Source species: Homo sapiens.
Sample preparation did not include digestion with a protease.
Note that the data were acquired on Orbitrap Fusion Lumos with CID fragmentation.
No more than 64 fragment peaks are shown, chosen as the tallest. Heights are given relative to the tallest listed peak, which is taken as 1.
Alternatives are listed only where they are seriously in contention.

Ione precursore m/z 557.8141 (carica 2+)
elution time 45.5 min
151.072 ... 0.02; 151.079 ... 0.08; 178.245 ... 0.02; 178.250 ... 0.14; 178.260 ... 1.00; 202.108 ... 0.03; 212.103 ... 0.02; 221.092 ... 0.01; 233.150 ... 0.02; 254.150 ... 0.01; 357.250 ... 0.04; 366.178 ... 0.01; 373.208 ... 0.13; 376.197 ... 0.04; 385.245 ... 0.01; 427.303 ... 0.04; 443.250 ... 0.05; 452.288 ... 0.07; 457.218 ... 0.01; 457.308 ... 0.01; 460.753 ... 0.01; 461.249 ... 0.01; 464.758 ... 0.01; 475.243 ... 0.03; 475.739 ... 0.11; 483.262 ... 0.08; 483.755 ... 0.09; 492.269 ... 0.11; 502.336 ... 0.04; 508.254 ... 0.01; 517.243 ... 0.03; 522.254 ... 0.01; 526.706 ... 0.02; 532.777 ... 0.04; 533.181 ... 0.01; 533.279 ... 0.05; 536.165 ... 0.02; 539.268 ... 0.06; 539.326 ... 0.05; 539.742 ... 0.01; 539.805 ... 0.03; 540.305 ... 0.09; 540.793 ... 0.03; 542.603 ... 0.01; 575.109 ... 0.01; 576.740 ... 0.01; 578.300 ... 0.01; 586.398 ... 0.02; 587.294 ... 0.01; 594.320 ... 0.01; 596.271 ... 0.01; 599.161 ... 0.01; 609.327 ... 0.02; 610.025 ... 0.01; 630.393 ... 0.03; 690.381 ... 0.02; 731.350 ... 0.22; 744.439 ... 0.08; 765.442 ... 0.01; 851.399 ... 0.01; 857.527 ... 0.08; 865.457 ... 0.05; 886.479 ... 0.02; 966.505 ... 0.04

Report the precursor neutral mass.
1113.614 Da [(m/z − 1.00728) × 2].

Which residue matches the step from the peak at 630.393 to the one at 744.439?
Peak-to-peak difference 114.046; matches asparagine (N), residue mass 114.043.

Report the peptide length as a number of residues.
9 residues in total.

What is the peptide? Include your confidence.
QEINQRLTL
Confidence: 0.99

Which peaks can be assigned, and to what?
492.269 [b(8)++] | 483.755 [b(8)-NH3++] | 483.262 [b(8)-H2O++] | 744.439 [y(6)] | 857.527 [y(7)] | 865.457 [b(7)-NH3] | 502.336 [y(4)] | 966.505 [b(8)-NH3] | 376.197 [b(6)-H2O++] | 630.393 [y(5)] | 233.150 [y(2)] | 596.271 [b(5)-NH3]

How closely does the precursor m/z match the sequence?
The error is -0.5 ppm, given a calculated m/z of 557.8144.

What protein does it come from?
Kalirin (KALRN, O60229), residues 2044 to 2052.

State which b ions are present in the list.
b8.

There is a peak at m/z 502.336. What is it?
The identity of the m/z 502.336 peak is y(4): the last 4 residues (RLTL), charge 1+.